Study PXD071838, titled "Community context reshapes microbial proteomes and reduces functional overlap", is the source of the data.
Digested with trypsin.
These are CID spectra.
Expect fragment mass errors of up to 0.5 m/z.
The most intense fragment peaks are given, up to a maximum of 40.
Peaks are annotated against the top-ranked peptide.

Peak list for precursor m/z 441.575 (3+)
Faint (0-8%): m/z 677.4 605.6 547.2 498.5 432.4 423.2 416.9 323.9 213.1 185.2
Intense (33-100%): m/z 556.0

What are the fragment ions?
323.9 y5++ | 416.9 y7++ +GE | 498.5 y8++ +Y | 556.0 y9++ +D | 605.6 y10++ +V | 213.1 b2+ +LV | 677.4 b6+ | 185.2 a2+

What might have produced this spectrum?
LVDYGEFPVKR, probability 99%

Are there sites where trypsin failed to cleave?
Yes; the enzyme missed 1, after K10.

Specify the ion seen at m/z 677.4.
The peak at m/z 677.4 belongs to b6+, i.e. the first 6 residues (LVDYGE), charge 1+.

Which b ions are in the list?
b2 and b6.

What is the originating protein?
ABC-type glycerol-3-phosphate transport system, substrate-binding protein (SAMN02745229_00490, A0A1M5T5D0, Butyrivibrio fibrisolvens), residues 639 to 649.